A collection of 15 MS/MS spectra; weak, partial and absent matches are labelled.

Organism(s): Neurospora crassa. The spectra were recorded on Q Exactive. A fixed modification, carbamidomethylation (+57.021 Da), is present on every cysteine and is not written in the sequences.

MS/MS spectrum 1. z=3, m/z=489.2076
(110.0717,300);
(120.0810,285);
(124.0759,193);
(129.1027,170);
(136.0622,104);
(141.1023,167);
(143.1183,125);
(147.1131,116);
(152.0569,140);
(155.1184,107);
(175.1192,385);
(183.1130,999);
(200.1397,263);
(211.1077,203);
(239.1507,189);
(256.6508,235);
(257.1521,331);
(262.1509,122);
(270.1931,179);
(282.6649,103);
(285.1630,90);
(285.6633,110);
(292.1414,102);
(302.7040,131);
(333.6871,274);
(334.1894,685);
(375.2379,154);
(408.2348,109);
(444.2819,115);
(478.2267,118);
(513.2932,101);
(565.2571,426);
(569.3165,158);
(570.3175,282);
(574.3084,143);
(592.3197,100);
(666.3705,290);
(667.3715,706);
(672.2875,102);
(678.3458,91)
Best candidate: no confident match

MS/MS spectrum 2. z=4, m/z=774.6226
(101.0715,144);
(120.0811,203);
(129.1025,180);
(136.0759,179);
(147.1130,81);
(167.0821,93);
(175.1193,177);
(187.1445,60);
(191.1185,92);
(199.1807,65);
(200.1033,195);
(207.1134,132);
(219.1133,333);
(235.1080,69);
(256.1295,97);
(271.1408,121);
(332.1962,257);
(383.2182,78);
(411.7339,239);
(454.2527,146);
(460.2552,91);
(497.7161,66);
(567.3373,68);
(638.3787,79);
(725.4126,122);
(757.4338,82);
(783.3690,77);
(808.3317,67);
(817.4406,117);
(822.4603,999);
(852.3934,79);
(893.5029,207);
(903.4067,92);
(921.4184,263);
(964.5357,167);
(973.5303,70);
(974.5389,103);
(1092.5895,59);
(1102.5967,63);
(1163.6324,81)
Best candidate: none found

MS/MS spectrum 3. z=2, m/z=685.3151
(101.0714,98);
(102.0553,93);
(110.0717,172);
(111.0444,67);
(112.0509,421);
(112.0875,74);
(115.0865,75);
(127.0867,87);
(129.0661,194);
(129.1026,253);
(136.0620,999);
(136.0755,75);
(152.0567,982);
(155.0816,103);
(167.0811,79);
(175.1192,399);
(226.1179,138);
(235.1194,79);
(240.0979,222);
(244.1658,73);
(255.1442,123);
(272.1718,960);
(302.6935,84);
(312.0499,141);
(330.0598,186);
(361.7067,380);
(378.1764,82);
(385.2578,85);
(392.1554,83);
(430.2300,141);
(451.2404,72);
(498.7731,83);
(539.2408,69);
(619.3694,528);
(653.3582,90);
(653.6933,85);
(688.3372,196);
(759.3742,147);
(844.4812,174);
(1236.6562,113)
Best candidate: EQTS[+79.9663]PQPHIPR
Chance of being right: 80%
Next best: EQT[+79.9663]SPQPHIPR (confidence 20%)
The fragments leave the site open.
Labelled peaks (best match): 272.17 [y2], 619.37 [y5], 175.12 [y1], 240.10 [b2-H2O], 844.48 [y7], 110.07 [immonium H], 255.14 [y2-NH3], 101.07 [immonium Q], 102.06 [a1], 385.26 [y3], 112.09 [immonium R-NH3]

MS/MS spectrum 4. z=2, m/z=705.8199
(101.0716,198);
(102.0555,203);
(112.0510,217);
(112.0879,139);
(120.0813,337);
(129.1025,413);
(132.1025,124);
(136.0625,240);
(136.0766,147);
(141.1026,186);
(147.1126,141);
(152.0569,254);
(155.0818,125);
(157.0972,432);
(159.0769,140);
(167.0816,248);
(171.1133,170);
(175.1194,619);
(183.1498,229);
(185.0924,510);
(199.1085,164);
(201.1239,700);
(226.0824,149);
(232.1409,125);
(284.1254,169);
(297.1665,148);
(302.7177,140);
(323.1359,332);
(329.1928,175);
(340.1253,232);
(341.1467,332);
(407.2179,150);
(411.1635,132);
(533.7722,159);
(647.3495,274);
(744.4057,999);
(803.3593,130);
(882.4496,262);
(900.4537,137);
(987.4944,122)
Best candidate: DIPSSS[+79.9663]PPVFER
Chance of being right: 90%
Next best: DIPSS[+79.9663]SPPVFER (confidence 5%)
The fragments leave the site open.
Matched intensity: 36% | Residues the ladder does not order: D1-S6, P8-E11
Labelled peaks (best match): 744.41 [y6], 201.12 [a2], 175.12 [y1], 120.08 [immonium F], 647.35 [y5], 102.06 [immonium E], 407.22 [y7-H3PO4^2], 112.09 [immonium R-NH3], 900.45 [y8-H3PO4], 987.49 [y9-H3PO4]

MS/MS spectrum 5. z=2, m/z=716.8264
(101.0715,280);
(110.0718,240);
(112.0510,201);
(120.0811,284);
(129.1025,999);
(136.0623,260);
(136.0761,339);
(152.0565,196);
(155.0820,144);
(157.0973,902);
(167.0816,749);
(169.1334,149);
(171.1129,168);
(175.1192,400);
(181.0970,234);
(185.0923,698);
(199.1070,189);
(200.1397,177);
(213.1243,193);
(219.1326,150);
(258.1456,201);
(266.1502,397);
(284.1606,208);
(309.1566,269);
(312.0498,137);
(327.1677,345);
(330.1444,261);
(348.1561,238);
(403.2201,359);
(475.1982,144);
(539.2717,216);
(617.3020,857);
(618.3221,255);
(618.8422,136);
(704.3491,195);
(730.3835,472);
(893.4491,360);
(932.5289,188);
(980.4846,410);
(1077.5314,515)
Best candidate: GVTPSYLGS[+79.9663]QTSR
Chance of being right: 60%
Next best: GVTPSYLGSQTS[+79.9663]R (confidence 30%); GVTPSYLGSQT[+79.9663]SR (confidence 10%)
The fragments leave the site open.
Labelled peaks (best match): 129.10 [a2], 157.10 [b2], 617.30 [y6-H3PO4], 167.08 [int PS-H2O], 185.09 [int PS], 1077.53 [y10-H3PO4], 730.38 [y7-H3PO4], 980.48 [y9-H3PO4], 175.12 [y1], 893.45 [y8-H3PO4], 136.08 [immonium Y], 101.07 [immonium Q], 309.16 [y6-H3PO4^2], 330.14 [int PSY-H2O], 348.16 [int PSY], 181.10 [int TP-H2O], 539.27 [y10-H3PO4^2], 258.15 [b3], 199.11 [int TP], 171.11 [int LG]

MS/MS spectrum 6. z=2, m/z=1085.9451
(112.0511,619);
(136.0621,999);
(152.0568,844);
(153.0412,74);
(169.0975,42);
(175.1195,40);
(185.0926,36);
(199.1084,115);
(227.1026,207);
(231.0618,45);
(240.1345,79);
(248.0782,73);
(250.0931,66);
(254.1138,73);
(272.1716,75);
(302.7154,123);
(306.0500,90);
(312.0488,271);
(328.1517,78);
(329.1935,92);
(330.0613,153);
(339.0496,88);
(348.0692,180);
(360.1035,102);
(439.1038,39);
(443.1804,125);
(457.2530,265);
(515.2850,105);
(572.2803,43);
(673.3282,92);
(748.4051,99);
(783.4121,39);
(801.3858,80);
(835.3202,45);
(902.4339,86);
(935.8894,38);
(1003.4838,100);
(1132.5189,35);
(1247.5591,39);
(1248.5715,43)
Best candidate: none found

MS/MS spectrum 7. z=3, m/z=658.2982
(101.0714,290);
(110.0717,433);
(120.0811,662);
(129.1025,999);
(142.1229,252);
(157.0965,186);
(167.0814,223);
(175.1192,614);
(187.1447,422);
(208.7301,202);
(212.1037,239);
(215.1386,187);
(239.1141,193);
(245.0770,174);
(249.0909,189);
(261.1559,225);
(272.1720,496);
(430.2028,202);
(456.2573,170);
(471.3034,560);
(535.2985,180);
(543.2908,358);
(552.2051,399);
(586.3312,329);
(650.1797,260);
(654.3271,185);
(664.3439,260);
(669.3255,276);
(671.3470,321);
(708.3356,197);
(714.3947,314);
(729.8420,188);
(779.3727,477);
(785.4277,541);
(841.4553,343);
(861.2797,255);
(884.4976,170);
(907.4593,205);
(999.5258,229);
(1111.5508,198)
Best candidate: HTES[+79.9663]DPNLDVAQDAKPR
Chance of being right: 90%
Next best: HT[+79.9663]ESDPNLDVAQDAKPR (confidence 10%)
The fragments leave the site open.
Matched intensity: 40% | Residues the ladder does not order: H1-T2, E3-D5, P6-N7, A14-K15
Labelled peaks (best match): 175.12 [y1], 471.30 [y4], 785.43 [y7], 272.17 [y2], 110.07 [immonium H], 552.21 [b5-H3PO4], 586.33 [y5], 714.39 [y6], 101.07 [immonium Q], 650.18 [b5], 861.28 [b7], 999.53 [y9], 239.11 [b2], 884.50 [y8]

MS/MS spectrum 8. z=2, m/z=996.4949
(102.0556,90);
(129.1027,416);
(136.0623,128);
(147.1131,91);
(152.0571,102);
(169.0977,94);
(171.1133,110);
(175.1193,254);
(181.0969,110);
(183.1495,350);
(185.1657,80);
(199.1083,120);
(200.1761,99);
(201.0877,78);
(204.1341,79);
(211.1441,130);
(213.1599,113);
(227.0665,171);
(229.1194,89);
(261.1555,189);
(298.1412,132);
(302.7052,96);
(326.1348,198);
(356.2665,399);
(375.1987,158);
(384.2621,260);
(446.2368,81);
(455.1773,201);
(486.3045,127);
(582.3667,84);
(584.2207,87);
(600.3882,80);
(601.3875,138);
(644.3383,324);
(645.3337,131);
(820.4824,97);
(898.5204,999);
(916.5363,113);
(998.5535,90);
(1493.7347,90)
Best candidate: no reliable match

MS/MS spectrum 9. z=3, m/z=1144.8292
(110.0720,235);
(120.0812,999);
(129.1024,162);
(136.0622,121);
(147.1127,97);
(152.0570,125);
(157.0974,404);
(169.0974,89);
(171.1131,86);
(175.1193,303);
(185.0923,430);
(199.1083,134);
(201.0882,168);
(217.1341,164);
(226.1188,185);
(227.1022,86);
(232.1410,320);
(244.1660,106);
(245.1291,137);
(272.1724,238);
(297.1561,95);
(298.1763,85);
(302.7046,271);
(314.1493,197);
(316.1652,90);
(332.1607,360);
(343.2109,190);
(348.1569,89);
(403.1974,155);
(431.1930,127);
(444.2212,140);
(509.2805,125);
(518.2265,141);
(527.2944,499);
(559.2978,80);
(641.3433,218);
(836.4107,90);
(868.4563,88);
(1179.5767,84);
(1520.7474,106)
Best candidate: unknown

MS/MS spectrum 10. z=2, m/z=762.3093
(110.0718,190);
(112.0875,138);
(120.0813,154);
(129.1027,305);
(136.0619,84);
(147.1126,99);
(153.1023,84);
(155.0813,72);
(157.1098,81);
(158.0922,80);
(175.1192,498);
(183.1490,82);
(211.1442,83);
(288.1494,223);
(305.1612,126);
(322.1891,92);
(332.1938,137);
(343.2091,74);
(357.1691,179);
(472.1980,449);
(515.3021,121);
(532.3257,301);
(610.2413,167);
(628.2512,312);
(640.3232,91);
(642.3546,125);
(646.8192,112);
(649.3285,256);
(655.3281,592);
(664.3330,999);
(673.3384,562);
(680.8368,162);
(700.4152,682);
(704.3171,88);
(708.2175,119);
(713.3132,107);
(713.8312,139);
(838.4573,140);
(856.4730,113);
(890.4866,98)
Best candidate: RMS[+79.9663]DSS[+79.9663]PAPLFR
Chance of being right: 85%
Next best: RMS[+79.9663]DS[+79.9663]SPAPLFR (confidence 10%)
The fragments leave the site open.
Matched intensity: 38% | Residues the ladder does not order: R1-M2, S3-S6, P7-A8, P9-L10
Labelled peaks (best match): 700.42 [y6], 175.12 [y1], 472.20 [b4-H3PO4], 532.33 [y4], 288.15 [b2], 357.17 [b3-H3PO4], 120.08 [immonium F], 112.09 [immonium R-NH3], 305.16 [y2-NH3], 515.30 [y4-NH3], 856.47 [y8-H3PO4], 322.19 [y2], 157.11 [y1-H2O], 158.09 [y1-NH3]

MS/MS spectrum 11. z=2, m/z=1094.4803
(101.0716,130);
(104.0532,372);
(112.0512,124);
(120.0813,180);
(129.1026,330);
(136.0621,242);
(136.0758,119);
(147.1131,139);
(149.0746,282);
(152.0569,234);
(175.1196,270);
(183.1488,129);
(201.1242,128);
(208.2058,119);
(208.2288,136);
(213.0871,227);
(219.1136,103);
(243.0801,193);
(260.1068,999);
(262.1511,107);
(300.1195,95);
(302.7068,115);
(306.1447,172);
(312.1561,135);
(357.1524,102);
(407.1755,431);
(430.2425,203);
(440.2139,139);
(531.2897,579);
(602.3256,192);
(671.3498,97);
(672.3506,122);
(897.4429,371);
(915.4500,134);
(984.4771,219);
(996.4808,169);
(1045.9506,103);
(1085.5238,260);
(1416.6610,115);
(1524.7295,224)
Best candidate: no confident match

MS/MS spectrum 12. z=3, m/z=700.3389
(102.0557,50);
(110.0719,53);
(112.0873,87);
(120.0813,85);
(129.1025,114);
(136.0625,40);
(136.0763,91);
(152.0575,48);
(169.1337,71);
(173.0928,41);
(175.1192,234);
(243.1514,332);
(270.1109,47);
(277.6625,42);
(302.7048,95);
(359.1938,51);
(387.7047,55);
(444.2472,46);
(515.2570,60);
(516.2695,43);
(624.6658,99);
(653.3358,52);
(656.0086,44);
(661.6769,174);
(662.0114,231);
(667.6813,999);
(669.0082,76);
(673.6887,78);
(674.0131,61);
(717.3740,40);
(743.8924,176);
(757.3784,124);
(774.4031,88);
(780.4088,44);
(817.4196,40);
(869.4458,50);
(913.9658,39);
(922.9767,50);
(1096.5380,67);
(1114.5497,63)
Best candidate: no reliable match

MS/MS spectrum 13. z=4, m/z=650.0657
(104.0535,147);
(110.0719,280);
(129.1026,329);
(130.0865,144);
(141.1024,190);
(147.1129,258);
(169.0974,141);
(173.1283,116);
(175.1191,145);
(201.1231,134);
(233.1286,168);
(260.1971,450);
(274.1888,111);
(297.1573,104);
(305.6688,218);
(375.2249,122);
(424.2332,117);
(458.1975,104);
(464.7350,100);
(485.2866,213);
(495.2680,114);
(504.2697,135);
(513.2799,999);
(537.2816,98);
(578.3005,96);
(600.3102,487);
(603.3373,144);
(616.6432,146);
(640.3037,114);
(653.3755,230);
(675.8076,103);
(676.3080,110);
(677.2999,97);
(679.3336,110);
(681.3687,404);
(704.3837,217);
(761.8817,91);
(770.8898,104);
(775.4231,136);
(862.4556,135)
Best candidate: unknown

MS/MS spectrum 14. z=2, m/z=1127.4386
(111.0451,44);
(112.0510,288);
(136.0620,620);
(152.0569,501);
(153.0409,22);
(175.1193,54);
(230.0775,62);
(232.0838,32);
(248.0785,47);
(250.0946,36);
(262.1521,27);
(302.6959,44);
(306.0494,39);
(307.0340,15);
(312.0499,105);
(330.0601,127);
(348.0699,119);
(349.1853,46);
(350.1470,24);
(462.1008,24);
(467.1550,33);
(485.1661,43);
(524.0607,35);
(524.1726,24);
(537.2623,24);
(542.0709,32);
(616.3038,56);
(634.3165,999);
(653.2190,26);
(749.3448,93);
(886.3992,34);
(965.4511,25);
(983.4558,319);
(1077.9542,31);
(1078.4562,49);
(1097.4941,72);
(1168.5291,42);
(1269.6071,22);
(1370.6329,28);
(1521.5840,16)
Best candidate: DNAGS[+79.9663]GGEDTTANPHDPSTSSR isolated at M+1
Chance of being right: 90%
Next best: DNAGSGGEDT[+79.9663]TANPHDPSTSSR isolated at M+1 (confidence 5%)
The fragments leave the site open.
Matched intensity: 47% | Residues the ladder does not order: D1-N2, A3-D9, S18-T19
Labelled peaks (best match): 634.32 [y6], 983.46 [y9], 749.34 [y7], 1097.49 [y10], 230.08 [b2], 616.30 [y6-H2O], 175.12 [y1], 1078.46 [p-H3PO4^2+i], 349.19 [y3], 1168.53 [y11], 886.40 [y8], 1077.95 [p-H3PO4^2], 1370.63 [y13], 262.15 [y2], 965.45 [y9-H2O], 350.15 [int PHD], 537.26 [y5], 1521.58 [b16-H3PO4]

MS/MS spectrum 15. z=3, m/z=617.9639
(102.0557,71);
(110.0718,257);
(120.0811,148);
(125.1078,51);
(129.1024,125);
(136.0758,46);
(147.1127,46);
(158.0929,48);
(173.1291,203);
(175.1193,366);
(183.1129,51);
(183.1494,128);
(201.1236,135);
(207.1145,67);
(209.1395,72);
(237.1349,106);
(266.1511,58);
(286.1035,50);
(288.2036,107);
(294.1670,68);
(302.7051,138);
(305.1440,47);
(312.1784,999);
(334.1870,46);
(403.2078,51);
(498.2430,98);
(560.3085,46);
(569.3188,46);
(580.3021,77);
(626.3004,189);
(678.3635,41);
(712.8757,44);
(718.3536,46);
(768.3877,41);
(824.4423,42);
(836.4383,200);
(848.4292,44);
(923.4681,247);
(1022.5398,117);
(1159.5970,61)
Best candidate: LSES[+79.9663]PVHVSPIQADHR
Chance of being right: 98%
Next best: none
Matched intensity: 73% | Residues the ladder does not order: L1-S2, E3-S4, P5-V6, P10-I11, A13-D14
Labelled peaks: 312.18 [y2], 175.12 [y1], 110.07 [immonium H], 923.47 [y8], 173.13 [a2], 836.44 [y7], 626.30 [y5], 201.12 [b2], 1022.54 [y9], 237.13 [int VH], 498.24 [y4], 580.30 [y10^2], 209.14 [int VH-CO], 102.06 [immonium E], 294.17 [y2-H2O], 1159.60 [y10], 183.11 [b2-H2O], 158.09 [y1-NH3], 305.14 [y5-NH3^2], 334.19 [int PVH], 712.88 [y13-H3PO4^2], 678.36 [y12^2]